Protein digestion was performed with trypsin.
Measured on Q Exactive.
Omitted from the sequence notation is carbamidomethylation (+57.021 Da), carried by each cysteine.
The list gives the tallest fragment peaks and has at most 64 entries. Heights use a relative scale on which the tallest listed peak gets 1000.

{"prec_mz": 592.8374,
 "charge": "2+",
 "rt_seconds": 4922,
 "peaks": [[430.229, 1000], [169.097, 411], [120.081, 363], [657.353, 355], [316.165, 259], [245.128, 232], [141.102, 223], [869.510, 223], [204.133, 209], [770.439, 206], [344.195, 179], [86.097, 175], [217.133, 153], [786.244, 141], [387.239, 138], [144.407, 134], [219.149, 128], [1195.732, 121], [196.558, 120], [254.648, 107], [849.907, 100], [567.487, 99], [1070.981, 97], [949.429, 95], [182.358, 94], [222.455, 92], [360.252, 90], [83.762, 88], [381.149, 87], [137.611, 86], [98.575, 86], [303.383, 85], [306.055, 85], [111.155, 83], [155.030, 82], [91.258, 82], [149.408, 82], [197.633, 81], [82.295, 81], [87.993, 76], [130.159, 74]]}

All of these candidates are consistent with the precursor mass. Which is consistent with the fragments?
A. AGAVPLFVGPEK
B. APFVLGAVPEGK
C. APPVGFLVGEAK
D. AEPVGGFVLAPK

B

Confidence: 99%
Labelled peaks: 86.10 imm(L/I) | 120.08 imm(F) | 141.10 a2 | 169.10 b2 | 204.13 y2 | 217.13 int PF-CO | 245.13 int PF | 316.17 b3 | 344.20 int PFV | 430.23 y4 | 657.35 y7 | 770.44 y8 | 869.51 y9